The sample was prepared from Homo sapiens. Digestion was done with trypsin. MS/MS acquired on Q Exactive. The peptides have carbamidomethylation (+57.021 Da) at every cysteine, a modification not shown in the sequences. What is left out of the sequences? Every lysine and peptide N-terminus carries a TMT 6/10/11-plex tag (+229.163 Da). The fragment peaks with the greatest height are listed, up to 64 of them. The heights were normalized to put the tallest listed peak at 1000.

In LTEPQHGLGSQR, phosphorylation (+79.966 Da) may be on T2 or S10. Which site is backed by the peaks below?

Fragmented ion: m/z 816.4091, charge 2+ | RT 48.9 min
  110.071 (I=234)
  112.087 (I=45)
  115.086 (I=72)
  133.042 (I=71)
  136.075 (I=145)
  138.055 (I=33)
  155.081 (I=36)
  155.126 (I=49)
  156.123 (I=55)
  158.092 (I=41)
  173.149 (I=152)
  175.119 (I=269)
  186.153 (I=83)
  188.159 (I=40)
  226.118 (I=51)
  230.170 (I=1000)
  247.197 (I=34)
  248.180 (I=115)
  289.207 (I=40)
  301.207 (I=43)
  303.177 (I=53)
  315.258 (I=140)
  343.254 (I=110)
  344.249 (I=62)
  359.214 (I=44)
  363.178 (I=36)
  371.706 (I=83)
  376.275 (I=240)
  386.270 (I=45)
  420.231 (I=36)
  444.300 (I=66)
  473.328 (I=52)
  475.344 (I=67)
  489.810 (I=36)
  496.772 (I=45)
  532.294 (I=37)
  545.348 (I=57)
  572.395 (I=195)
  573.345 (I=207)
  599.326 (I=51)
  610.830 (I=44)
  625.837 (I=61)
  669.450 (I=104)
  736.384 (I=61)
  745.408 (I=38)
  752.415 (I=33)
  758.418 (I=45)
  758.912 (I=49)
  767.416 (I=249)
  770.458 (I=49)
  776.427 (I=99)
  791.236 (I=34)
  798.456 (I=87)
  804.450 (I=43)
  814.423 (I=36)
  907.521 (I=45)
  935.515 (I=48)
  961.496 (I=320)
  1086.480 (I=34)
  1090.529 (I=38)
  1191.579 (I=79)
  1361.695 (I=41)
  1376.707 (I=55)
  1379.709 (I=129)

S10, not T2, is consistent with b2 at 444.300, b3 at 573.345 and b5 at 798.456. The site is S10, that is, LTEPQHGLGS[Phospho]QR.

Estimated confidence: 0.99
Peak labels:
230.170  intact tag
961.496  y9-98
175.119  y1
767.416  parent-98^2+
110.071  imm(H)
573.345  b3
315.258  a1
343.254  b1
798.456  b5
1191.579  y11-98
444.300  b2
736.384  y7-98
545.348  a3
303.177  y2
599.326  y6-98
770.458  a5
935.515  b6
112.087  imm(R-17)
496.772  b7^2+
907.521  a6
158.092  y1-17
1090.529  y10-98
363.178  internal PQH